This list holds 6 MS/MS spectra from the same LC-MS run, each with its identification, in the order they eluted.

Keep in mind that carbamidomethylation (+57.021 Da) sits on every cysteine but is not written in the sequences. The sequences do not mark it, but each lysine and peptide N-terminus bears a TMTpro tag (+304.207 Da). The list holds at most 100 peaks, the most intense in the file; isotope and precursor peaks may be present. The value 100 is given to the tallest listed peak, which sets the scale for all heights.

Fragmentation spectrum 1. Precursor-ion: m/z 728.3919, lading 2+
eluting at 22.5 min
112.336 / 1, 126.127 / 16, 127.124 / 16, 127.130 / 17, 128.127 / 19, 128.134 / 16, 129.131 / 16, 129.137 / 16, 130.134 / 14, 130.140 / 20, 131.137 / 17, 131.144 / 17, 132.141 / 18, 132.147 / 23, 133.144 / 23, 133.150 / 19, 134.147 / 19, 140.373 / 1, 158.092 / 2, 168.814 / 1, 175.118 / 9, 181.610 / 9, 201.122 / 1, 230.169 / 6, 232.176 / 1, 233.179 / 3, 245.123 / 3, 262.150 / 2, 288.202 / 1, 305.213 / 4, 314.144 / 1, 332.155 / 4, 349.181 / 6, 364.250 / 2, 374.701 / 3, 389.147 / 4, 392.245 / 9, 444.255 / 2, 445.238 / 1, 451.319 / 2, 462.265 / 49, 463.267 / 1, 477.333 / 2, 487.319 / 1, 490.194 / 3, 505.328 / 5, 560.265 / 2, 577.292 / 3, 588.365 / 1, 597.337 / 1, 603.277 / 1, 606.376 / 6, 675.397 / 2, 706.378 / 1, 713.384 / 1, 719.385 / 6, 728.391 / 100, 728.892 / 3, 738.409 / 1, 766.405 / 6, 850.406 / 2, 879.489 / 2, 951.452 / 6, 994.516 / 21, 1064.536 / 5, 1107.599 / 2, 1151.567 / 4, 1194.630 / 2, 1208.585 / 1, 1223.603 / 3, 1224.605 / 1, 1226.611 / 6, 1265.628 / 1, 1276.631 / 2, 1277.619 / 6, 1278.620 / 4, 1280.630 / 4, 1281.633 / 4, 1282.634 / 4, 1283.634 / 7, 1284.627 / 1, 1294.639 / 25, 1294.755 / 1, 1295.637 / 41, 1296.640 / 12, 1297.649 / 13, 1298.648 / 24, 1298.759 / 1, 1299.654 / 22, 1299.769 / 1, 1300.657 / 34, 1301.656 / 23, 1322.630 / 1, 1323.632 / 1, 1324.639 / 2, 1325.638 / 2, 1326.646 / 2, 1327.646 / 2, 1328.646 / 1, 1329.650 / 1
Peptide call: SITCLDISSR
Confidence: high
Assignments: 126.127 (tag reporter); 127.124 (tag reporter); 127.130 (tag reporter); 128.127 (tag reporter); 128.134 (tag reporter); 129.131 (tag reporter); 129.137 (tag reporter); 130.134 (tag reporter); 130.140 (tag reporter); 131.137 (tag reporter); 131.144 (tag reporter); 132.141 (tag reporter); 132.147 (tag reporter); 133.144 (tag reporter); 133.150 (tag reporter); 134.147 (tag reporter); 158.092 (y1-NH3); 175.118 (y1); 245.123 (y2-NH3); 262.150 (y2); 305.213 (cleaved tag); 332.155 (y3-NH3); 349.181 (y3); 364.250 (a1); 389.147 (int(CLD)); 392.245 (b1); 444.255 (y4-H2O); 445.238 (y4-NH3); 462.265 (y4); 463.267 (y4+i); 477.333 (a2); 487.319 (b2-H2O); 490.194 (int(TCLD)); 505.328 (b2); 560.265 (y5-NH3); 577.292 (y5); 588.365 (b3-H2O); 606.376 (b3); 719.385 (precursor-H2O²⁺); 728.391 (precursor²⁺); 728.892 (precursor²⁺+i); 738.409 (a4); 766.405 (b4); 850.406 (y7); 879.489 (b5); 951.452 (y8); 994.516 (b6); 1064.536 (y9); 1107.599 (b7); 1194.630 (b8)

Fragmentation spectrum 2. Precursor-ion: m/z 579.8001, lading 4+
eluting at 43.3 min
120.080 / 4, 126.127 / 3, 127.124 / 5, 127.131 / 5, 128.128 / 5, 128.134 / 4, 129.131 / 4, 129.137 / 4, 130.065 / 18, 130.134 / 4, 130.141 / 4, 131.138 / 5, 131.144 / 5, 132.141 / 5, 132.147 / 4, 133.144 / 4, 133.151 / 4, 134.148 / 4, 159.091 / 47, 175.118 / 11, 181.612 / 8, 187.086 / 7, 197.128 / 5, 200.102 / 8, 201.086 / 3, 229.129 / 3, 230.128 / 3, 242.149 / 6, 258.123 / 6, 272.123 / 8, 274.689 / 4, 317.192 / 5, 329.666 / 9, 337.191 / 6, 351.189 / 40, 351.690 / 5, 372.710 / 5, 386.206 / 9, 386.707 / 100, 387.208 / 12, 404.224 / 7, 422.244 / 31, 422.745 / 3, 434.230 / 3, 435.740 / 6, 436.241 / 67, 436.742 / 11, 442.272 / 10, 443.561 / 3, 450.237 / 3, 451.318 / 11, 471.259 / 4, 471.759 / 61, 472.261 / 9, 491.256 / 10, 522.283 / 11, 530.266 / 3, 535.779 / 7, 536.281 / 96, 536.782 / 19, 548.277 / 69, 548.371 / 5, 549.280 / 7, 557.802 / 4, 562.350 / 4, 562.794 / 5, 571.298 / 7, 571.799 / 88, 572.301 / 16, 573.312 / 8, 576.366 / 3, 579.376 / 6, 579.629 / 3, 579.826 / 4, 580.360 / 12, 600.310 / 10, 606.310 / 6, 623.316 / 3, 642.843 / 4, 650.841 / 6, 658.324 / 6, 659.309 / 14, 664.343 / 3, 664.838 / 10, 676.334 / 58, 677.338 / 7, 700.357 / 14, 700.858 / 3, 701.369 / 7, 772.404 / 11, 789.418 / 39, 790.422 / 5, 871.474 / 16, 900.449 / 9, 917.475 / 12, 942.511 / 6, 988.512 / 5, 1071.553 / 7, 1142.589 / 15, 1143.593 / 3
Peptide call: HMQAVAEAWAQLQGSSAAR
Confidence: high
Assignments: 126.127 (tag reporter); 127.124 (tag reporter); 127.131 (tag reporter); 128.128 (tag reporter); 128.134 (tag reporter); 129.131 (tag reporter); 129.137 (tag reporter); 130.134 (tag reporter); 130.141 (tag reporter); 131.138 (tag reporter); 131.144 (tag reporter); 132.141 (tag reporter); 132.147 (tag reporter); 133.144 (tag reporter); 133.151 (tag reporter); 134.148 (tag reporter); 159.091 (immonium W); 175.118 (y1); 200.102 (int(QA)); 201.086 (int(AE)); 229.129 (y2-NH3); 230.128 (int(AW-CO)); 242.149 (int(QL)); 258.123 (int(AW)); 272.123 (int(AEA)); 317.192 (y3); 329.666 (y7-H2O²⁺); 351.189 (b3²⁺); 351.690 (b3²⁺+i); 386.206 (y8-H2O²⁺); 386.707 (b4²⁺); 387.208 (b4²⁺+i); 404.224 (y4); 436.241 (b5²⁺); 436.742 (b5²⁺+i); 442.272 (b1); 450.237 (y9-H2O²⁺); 471.759 (b6²⁺); 472.261 (b6²⁺+i); 491.256 (y5); 530.266 (y6-H2O); 536.281 (b7²⁺); 536.782 (b7²⁺+i); 548.277 (y6); 549.280 (y6+i); 562.794 (b8-H2O²⁺); 571.799 (b8²⁺); 572.301 (b8²⁺+i); 573.312 (b2); 623.316 (y12²⁺); 658.324 (y7-H2O); 659.309 (y7-NH3); 664.838 (b9²⁺); 676.334 (y7); 677.338 (y7+i); 700.357 (b10²⁺); 700.858 (b10²⁺+i); 701.369 (b3); 772.404 (b4); 789.418 (y8); 790.422 (y8+i); 871.474 (b5); 900.449 (y9-NH3); 917.475 (y9); 942.511 (b6); 988.512 (y10); 1071.553 (b7); 1142.589 (b8); 1143.593 (b8+i)

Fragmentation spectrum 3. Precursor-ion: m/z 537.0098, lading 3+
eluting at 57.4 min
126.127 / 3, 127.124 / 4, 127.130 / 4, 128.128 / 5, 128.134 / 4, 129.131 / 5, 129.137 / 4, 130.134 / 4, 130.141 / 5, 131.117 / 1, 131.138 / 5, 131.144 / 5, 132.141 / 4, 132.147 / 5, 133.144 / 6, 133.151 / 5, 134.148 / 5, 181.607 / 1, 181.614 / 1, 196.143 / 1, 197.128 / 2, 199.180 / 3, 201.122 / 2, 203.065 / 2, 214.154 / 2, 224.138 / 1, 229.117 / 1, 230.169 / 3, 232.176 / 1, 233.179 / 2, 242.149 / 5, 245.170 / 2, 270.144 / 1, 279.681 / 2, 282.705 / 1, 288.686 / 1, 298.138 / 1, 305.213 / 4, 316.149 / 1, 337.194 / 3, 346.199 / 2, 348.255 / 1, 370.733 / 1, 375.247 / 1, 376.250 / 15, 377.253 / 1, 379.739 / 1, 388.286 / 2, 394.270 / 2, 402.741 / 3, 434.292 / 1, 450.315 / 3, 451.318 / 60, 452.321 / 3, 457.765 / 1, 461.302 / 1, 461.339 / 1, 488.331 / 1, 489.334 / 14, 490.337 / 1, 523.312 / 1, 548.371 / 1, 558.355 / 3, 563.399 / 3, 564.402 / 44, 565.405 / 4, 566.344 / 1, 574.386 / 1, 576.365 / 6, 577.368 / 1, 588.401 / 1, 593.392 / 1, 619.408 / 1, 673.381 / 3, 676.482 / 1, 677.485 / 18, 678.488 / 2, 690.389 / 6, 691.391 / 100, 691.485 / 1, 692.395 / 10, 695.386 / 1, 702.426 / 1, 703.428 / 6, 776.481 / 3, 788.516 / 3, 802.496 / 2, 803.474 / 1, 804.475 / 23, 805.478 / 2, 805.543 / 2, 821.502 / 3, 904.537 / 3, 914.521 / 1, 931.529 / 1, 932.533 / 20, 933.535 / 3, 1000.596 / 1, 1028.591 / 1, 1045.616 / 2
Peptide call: ALSDLQLIK
Confidence: high
Assignments: 126.127 (tag reporter); 127.124 (tag reporter); 127.130 (tag reporter); 128.128 (tag reporter); 128.134 (tag reporter); 129.131 (tag reporter); 129.137 (tag reporter); 130.134 (tag reporter); 130.141 (tag reporter); 131.138 (tag reporter); 131.144 (tag reporter); 132.141 (tag reporter); 132.147 (tag reporter); 133.144 (tag reporter); 133.151 (tag reporter); 134.148 (tag reporter); 201.122 (int(LS)); 203.065 (int(SD)); 214.154 (int(LQ-CO)); 229.117 (int(DL)); 242.149 (int(LQ)); 282.705 (y2²⁺); 298.138 (int(LSD-H2O)); 305.213 (cleaved tag); 316.149 (int(LSD)); 348.255 (a1); 376.250 (b1); 377.253 (b1+i); 434.292 (y1-NH3); 451.318 (y1); 452.321 (y1+i); 461.339 (a2); 489.334 (b2); 490.337 (b2+i); 548.371 (a3); 558.355 (b3-H2O); 564.402 (y2); 565.405 (y2+i); 576.365 (b3); 577.368 (b3+i); 673.381 (b4-H2O); 677.485 (y3); 678.488 (y3+i); 691.391 (b4); 692.395 (b4+i); 776.481 (a5); 788.516 (y4-NH3); 804.475 (b5); 805.478 (b5+i); 805.543 (y4); 904.537 (a6); 914.521 (b6-H2O); 932.533 (b6); 933.535 (b6+i); 1028.591 (b7-NH3); 1045.616 (b7)

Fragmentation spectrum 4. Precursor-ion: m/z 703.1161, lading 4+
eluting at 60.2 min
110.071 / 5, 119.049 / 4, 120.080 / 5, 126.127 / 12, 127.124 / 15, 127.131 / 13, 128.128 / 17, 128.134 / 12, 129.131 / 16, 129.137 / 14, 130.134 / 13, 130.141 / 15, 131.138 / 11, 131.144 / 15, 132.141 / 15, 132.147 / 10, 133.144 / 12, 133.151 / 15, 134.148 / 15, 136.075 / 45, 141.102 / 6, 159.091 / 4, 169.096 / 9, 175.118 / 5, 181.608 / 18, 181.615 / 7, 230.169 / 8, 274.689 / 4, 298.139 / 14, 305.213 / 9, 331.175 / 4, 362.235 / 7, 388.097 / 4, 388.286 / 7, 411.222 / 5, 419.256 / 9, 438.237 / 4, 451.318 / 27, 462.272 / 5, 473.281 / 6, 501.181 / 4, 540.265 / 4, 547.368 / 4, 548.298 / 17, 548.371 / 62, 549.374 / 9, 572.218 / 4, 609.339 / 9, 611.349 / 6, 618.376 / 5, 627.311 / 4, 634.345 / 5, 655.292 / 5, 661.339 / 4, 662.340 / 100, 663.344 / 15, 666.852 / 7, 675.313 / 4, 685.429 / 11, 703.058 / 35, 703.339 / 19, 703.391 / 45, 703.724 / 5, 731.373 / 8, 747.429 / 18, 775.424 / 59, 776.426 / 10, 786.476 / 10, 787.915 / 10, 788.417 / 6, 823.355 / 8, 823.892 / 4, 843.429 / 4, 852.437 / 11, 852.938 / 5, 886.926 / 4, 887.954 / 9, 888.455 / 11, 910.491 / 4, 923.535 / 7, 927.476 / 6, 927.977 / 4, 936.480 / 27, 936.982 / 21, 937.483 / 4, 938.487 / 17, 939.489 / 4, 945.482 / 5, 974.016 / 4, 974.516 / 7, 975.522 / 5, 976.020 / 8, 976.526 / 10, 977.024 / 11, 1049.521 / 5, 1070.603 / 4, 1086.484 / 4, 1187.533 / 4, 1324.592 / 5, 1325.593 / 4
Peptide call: GGENIYPAELEDFFHTHPK
Confidence: high
Assignments: 110.071 (immonium H); 120.080 (immonium F); 126.127 (tag reporter); 127.124 (tag reporter); 127.131 (tag reporter); 128.128 (tag reporter); 128.134 (tag reporter); 129.131 (tag reporter); 129.137 (tag reporter); 130.134 (tag reporter); 130.141 (tag reporter); 131.138 (tag reporter); 131.144 (tag reporter); 132.141 (tag reporter); 132.147 (tag reporter); 133.144 (tag reporter); 133.151 (tag reporter); 134.148 (tag reporter); 136.075 (immonium Y); 141.102 (int(PA-CO)); 169.096 (int(PA)); 274.689 (y2²⁺); 298.139 (int(PAE)); 305.213 (cleaved tag); 362.235 (b1); 411.222 (int(PAEL)); 419.256 (b2); 451.318 (y1); 462.272 (y5²⁺); 540.265 (int(PAELE)); 548.298 (b3); 548.371 (y2); 549.374 (y2+i); 609.339 (y7²⁺); 634.345 (a4); 655.292 (int(PAELED)); 662.340 (b4); 663.344 (b4+i); 666.852 (y8²⁺); 685.429 (y3); 731.373 (y9²⁺); 747.429 (a5); 775.424 (b5); 776.426 (b5+i); 786.476 (y4); 787.915 (y10²⁺); 788.417 (y10²⁺+i); 843.429 (y11-H2O²⁺); 852.437 (y11²⁺); 852.938 (y11²⁺+i); 887.954 (y12²⁺); 888.455 (y12²⁺+i); 910.491 (a6); 923.535 (y5); 927.476 (y13-H2O²⁺); 927.977 (y13-H2O²⁺+i); 936.480 (y13²⁺); 936.982 (y13²⁺+i); 937.483 (y13²⁺+2i); 938.487 (b6); 939.489 (b6+i); 1070.603 (y6)

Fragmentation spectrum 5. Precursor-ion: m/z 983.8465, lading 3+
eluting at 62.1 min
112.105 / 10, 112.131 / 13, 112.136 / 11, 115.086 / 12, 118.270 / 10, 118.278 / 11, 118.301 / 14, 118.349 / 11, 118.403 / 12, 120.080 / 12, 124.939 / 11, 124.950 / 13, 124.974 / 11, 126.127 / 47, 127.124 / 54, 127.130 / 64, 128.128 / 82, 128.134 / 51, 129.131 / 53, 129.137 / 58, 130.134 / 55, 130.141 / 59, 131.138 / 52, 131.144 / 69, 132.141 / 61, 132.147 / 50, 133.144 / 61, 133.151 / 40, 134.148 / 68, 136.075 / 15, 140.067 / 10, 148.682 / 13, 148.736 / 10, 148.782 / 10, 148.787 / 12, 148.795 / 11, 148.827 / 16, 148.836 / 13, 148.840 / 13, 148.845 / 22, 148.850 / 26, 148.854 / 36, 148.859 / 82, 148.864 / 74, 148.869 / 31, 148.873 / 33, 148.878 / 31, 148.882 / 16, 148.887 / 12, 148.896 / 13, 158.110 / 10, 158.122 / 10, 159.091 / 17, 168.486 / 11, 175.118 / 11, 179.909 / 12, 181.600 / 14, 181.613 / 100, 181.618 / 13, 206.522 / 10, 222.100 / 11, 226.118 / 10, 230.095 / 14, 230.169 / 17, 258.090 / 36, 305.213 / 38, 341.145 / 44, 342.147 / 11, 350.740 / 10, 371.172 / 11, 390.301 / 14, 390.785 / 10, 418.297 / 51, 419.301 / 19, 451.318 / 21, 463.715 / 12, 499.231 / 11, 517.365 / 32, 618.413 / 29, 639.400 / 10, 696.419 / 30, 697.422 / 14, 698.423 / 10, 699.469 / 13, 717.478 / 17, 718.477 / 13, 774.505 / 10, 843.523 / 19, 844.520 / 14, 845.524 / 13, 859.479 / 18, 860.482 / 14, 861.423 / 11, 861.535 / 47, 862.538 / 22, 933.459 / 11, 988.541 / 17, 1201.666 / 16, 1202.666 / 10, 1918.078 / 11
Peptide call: IVTVGSPAGDMPYPCLGAYGTSK
Confidence: high
Assignments: 126.127 (tag reporter); 127.124 (tag reporter); 127.130 (tag reporter); 128.128 (tag reporter); 128.134 (tag reporter); 129.131 (tag reporter); 129.137 (tag reporter); 130.134 (tag reporter); 130.141 (tag reporter); 131.138 (tag reporter); 131.144 (tag reporter); 132.141 (tag reporter); 132.147 (tag reporter); 133.144 (tag reporter); 133.151 (tag reporter); 134.148 (tag reporter); 136.075 (immonium Y); 226.118 (int(PAG)); 305.213 (cleaved tag); 341.145 (int(PAGD)); 342.147 (int(PAGD)+i); 371.172 (int(PCL)); 390.301 (a1); 418.297 (b1); 419.301 (b1+i); 451.318 (y1); 499.231 (int(PCLGA)); 517.365 (b2); 618.413 (b3); 639.400 (y3); 696.419 (y4); 697.422 (y4+i); 698.423 (y4+2i); 699.469 (b4-H2O); 717.478 (b4); 718.477 (b4+i); 774.505 (b5); 843.523 (b6-H2O); 844.520 (b6-H2O+i); 845.524 (b6-H2O+2i); 859.479 (y5); 860.482 (y5+i); 861.535 (b6); 862.538 (b6+i); 1201.666 (b10); 1202.666 (b10+i)

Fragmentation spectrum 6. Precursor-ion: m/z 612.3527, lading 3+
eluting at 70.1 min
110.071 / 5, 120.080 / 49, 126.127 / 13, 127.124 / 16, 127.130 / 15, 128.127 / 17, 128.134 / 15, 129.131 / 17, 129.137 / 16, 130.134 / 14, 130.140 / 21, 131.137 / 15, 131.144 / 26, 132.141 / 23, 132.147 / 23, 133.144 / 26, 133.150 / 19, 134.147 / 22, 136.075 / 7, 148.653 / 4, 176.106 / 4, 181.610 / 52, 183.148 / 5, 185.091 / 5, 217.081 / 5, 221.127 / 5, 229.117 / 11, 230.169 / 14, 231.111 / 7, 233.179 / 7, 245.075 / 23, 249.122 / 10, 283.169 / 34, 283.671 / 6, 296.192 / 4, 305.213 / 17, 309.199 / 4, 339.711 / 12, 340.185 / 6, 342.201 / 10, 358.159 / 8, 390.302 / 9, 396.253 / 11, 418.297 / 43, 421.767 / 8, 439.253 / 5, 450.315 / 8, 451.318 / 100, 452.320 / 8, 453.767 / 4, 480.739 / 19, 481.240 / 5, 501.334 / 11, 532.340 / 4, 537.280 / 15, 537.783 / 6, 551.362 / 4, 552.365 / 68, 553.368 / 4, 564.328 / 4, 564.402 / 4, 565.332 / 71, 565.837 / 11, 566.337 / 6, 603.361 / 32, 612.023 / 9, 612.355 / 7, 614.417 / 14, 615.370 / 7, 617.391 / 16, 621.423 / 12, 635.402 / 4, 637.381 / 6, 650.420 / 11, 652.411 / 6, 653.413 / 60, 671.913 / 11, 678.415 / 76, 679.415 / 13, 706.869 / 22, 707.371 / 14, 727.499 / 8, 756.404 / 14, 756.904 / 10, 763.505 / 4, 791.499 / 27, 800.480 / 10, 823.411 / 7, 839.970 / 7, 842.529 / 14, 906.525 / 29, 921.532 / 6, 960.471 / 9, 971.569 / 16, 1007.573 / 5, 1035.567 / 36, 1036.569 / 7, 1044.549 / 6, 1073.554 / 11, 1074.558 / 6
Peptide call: IM(+15.99)LLDEFTTK
Confidence: high
Assignments: 120.080 (immonium F); 126.127 (tag reporter); 127.124 (tag reporter); 127.130 (tag reporter); 128.127 (tag reporter); 128.134 (tag reporter); 129.131 (tag reporter); 129.137 (tag reporter); 130.134 (tag reporter); 130.140 (tag reporter); 131.137 (tag reporter); 131.144 (tag reporter); 132.141 (tag reporter); 132.147 (tag reporter); 133.144 (tag reporter); 133.150 (tag reporter); 134.147 (tag reporter); 217.081 (int(DE-CO)); 221.127 (int(FT-CO)); 229.117 (int(LD)); 231.111 (int(FT-H2O)); 245.075 (int(DE)); 249.122 (int(FT)); 305.213 (cleaved tag); 342.201 (int(LLD)); 358.159 (int(LDE)); 390.302 (a1); 418.297 (b1); 451.318 (y1); 452.320 (y1+i); 501.334 (b2-CH4SO); 552.365 (y2); 553.368 (y2+i); 565.332 (b2); 566.337 (b2+i); 612.355 (precursor³⁺); 614.417 (b3-CH4SO); 635.402 (y3-H2O); 650.420 (a3); 653.413 (y3); 678.415 (b3); 679.415 (b3+i); 727.499 (b4-CH4SO); 763.505 (a4); 791.499 (b4); 800.480 (y4); 842.529 (b5-CH4SO); 906.525 (b5); 971.569 (b6-CH4SO); 1007.573 (a6); 1035.567 (b6); 1036.569 (b6+i); 1044.549 (y6)
Another precursor seems to contribute: EYPEHLPLEVLEAGIK/4 at m/z 612.10, with 564.402 (y2); 621.423 (y3); 823.411 (b4); 960.471 (b5); 1073.554 (b6)

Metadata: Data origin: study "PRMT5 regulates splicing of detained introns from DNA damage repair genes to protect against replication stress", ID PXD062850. Sample: Homo sapiens. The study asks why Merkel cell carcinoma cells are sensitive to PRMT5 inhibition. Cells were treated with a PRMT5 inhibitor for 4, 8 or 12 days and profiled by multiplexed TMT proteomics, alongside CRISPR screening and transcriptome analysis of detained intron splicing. Experimental condition: material: Merkel cell carcinoma cells. The digest was prepared with trypsin. Mass spectrometer: Orbitrap Eclipse. Fragmentation method: HCD.